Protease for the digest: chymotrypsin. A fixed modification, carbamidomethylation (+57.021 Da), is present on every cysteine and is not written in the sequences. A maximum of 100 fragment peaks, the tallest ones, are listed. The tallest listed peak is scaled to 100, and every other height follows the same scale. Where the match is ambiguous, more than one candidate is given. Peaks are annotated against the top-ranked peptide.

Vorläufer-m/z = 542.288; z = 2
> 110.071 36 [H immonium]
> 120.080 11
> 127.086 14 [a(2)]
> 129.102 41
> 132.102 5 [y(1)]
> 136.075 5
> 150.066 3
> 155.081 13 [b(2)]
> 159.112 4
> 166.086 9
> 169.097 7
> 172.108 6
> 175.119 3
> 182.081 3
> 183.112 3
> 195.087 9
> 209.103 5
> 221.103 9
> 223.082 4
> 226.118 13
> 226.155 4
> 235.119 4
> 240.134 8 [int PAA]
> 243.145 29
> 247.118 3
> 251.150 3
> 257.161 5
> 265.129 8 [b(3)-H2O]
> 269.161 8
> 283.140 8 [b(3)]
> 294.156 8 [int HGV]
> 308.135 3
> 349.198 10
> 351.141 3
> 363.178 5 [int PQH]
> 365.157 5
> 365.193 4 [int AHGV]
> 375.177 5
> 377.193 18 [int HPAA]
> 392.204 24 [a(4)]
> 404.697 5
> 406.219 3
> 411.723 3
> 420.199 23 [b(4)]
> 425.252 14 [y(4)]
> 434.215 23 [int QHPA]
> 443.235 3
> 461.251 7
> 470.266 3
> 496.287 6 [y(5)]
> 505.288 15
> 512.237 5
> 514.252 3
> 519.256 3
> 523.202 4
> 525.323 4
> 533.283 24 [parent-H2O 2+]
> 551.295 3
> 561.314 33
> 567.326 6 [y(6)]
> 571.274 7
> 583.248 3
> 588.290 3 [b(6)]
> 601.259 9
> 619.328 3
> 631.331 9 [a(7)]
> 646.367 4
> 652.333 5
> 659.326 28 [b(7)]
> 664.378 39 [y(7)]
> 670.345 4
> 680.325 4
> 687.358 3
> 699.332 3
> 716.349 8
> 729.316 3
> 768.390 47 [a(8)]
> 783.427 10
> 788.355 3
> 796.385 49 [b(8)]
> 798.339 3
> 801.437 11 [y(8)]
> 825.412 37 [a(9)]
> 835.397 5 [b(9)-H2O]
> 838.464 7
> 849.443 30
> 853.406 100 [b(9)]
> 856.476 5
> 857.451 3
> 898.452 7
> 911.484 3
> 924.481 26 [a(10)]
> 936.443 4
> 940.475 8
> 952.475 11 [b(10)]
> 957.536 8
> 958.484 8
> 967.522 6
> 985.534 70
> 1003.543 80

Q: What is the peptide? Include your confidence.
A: {"GPQHPAAHGVL": "confident, 99%"}